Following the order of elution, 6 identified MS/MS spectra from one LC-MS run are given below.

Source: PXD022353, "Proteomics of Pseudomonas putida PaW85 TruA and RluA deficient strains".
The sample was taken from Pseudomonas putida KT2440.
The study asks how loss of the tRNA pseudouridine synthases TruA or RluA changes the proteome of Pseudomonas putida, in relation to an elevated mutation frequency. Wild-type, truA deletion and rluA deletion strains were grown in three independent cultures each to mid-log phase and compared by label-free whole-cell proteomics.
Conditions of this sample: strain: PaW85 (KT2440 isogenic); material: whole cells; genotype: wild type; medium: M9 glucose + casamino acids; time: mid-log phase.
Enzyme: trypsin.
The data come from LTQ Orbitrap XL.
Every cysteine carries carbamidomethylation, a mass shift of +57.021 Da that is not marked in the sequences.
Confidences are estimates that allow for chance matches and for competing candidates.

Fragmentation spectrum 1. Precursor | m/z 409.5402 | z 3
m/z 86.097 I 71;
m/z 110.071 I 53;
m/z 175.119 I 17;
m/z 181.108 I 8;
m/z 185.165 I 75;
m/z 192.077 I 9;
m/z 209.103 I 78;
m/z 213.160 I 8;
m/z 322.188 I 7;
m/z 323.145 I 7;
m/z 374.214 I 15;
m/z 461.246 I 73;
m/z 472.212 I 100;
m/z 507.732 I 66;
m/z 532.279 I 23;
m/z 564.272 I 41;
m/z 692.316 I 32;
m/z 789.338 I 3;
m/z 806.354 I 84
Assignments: 175.119 = y1; 374.214 = y3; 461.246 = y4; 532.279 = y5; 692.316 = y6; 806.354 = y7; 472.212 = y8 2+; 507.732 = y9 2+; 564.272 = y10 2+; 213.160 = b2; 789.338 = y7-NH3; 185.165 = a2; 181.108 = internal AH-CO; 209.103 = internal AH; 322.188 = internal LAH; 323.145 = internal AHN; 86.097 = imm(L/I); 110.071 = imm(H)
Putative IDs: {"VLAHNCASAQR": 0.99}
Chemical formula: C49H83N19O16S
Calculated monoisotopic mass: 1225.5986 Da
Precursor neutral mass: 1225.599 Da
Residues the ladder does not order: A9-Q10

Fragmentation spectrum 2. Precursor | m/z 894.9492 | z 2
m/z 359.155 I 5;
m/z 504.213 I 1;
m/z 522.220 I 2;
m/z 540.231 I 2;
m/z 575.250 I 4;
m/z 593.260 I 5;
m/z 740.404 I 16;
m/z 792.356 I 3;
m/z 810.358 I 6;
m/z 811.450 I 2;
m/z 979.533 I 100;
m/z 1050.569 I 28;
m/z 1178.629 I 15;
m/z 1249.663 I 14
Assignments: 740.404 = y7; 811.450 = y8; 979.533 = y10; 1050.569 = y11; 1178.629 = y12; 1249.663 = y13; 540.231 = b5; 810.358 = b8; 359.155 = b4-H2O; 522.220 = b5-H2O; 593.260 = b6-H2O; 792.356 = b8-H2O
Putative IDs: {"TSSTYAQAPAAPVNSPAR": 0.90}
Chemical formula: C76H121N23O27
Calculated monoisotopic mass: 1787.8802 Da
Precursor neutral mass: 1787.884 Da
Residues the ladder does not order: T1-Y5, P9-A10, P12-R18

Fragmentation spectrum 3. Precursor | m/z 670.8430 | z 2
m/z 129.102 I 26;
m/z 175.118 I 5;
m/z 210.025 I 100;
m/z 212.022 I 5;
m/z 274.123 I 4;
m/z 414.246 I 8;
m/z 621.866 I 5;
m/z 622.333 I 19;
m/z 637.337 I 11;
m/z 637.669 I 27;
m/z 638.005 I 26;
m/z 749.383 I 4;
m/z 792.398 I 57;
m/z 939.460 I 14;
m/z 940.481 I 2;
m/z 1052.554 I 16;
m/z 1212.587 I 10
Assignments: 175.118 = y1; 792.398 = y8; 939.460 = y9; 1052.554 = y10; 1212.587 = y11
Putative IDs: {"KCLFPAAGYGTR": 0.90}
Chemical formula: C60H93N17O16S
Calculated monoisotopic mass: 1339.6707 Da
Precursor neutral mass: 1339.671 Da
Residues the ladder does not order: P5-T11

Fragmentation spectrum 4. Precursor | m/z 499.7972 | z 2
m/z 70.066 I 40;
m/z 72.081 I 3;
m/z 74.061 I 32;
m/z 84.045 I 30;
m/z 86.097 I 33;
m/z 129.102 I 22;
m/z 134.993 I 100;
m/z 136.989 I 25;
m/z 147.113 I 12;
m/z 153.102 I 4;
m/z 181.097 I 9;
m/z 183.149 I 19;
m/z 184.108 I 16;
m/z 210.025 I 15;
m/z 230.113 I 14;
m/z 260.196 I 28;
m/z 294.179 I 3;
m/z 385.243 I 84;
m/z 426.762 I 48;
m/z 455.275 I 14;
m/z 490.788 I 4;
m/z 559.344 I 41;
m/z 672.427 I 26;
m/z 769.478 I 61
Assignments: 147.113 = y1; 260.196 = y2; 559.344 = y5; 672.427 = y6; 769.478 = y7; 385.243 = y7 2+; 230.113 = b3; 129.102 = y1-H2O; 426.762 = y8-H2O 2+; 455.275 = y9-H2O 2+; 490.788 = precursor-H2O 2+; 70.066 = imm(P); 74.061 = imm(T); 84.045 = imm(E-H2O); 86.097 = imm(L/I)
Putative IDs: {"AGTPLGLELK": 0.99}
Chemical formula: C45H79N11O14
Calculated monoisotopic mass: 997.5808 Da
Precursor neutral mass: 997.580 Da
Residues the ladder does not order: A1-T3, G6-E8

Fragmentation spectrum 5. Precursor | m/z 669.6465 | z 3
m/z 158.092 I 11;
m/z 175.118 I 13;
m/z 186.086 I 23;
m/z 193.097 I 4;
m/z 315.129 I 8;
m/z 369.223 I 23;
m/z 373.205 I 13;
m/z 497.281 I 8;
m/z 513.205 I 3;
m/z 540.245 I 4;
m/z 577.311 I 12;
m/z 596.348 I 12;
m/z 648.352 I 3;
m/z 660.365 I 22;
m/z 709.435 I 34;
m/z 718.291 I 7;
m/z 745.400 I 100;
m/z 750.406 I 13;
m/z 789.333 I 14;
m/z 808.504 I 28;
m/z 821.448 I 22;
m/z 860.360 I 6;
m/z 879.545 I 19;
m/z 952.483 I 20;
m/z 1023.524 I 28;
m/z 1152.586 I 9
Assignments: 175.118 = y1; 577.311 = y5; 648.352 = y6; 745.400 = y7; 373.205 = y7 2+; 718.291 = b6; 789.333 = b7; 860.360 = b8; 158.092 = y1-NH3
Putative IDs: {"SHFSCVAAECLPASLMAR": 0.90}
Chemical formula: C84H135N25O26S3
Calculated monoisotopic mass: 2005.9172 Da
Precursor neutral mass: 2005.918 Da
Residues the ladder does not order: S1-V6, E9-L11, S14-A17

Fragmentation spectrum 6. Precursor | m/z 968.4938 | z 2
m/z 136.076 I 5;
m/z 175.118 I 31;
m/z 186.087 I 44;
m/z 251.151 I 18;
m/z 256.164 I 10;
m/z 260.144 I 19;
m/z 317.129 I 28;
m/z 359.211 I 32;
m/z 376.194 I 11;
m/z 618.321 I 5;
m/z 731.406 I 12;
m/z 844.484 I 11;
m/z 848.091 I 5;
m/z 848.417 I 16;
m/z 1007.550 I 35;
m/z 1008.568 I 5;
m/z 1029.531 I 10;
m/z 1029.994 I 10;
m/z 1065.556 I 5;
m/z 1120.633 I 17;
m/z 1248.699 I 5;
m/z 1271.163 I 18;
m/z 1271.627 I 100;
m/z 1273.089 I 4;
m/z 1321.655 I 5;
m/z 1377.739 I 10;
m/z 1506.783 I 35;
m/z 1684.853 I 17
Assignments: 175.118 = y1; 376.194 = y4; 618.321 = y6; 731.406 = y7; 844.484 = y8; 1007.550 = y9; 1120.633 = y10; 1248.699 = y11; 1377.739 = y12; 1506.783 = y13; 186.087 = b2; 317.129 = b3; 136.076 = imm(Y)
Putative IDs: {"GQMIEEQLYILELSGGR": 0.99}
Chemical formula: C84H138N22O28S
Calculated monoisotopic mass: 1934.9772 Da
Precursor neutral mass: 1934.973 Da
Residues the ladder does not order: G1-Q2, E12-L13, S14-G16